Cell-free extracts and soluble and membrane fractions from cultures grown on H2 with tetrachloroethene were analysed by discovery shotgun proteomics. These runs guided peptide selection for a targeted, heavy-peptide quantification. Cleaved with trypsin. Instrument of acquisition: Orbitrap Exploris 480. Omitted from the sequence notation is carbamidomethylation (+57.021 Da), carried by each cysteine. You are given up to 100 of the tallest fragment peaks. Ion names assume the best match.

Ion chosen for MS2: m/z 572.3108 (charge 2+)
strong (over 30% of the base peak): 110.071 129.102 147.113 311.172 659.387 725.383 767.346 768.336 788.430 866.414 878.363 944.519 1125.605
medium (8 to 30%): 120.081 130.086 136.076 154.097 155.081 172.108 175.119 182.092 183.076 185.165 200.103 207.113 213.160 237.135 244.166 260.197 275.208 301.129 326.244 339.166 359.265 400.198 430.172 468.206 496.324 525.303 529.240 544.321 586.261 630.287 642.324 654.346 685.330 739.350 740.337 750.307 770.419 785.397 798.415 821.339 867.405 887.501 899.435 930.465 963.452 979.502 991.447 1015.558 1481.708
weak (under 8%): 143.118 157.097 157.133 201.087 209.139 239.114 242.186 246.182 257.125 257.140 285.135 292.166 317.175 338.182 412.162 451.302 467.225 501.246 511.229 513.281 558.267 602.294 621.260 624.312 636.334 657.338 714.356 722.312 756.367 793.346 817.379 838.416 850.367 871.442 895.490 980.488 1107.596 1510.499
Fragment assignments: {"147.113": "y_1", "260.197": "y_2", "359.265": "y_3", "496.324": "y_4", "659.387": "y_5", "788.430": "y_6", "887.501": "y_7", "944.519": "y_8", "1015.558": "y_9", "200.103": "b_2", "257.125": "b_3", "129.102": "y_1-H2O", "130.086": "y_1-NH3", "242.186": "y_2-H2O", "770.419": "y_6-H2O", "182.092": "b_2-H2O", "183.076": "b_2-NH3", "239.114": "b_3-H2O", "338.182": "b_4-H2O", "339.166": "b_4-NH3", "467.225": "b_5-H2O", "468.206": "b_5-NH3", "630.287": "b_6-H2O", "767.346": "b_7-H2O", "768.336": "b_7-NH3", "866.414": "b_8-H2O", "867.405": "b_8-NH3", "979.502": "b_9-H2O", "980.488": "b_9-NH3", "172.108": "a_2", "157.097": "internal GV", "185.165": "internal VL-CO", "209.139": "internal HV-CO", "213.160": "internal VL", "237.135": "internal HV", "301.129": "internal YH", "400.198": "internal YHV", "412.162": "internal EYH-H2O", "430.172": "internal EYH", "513.281": "internal YHVL", "529.240": "internal VEYH", "110.071": "Imm-H", "136.076": "Imm-Y"}
Ranked matches:
#1 QAGVEYHVLK, near certain
Bond coverage: 9 of 9 | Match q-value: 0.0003 | Observed mass: 1142.607 Da | Order taken from the database: none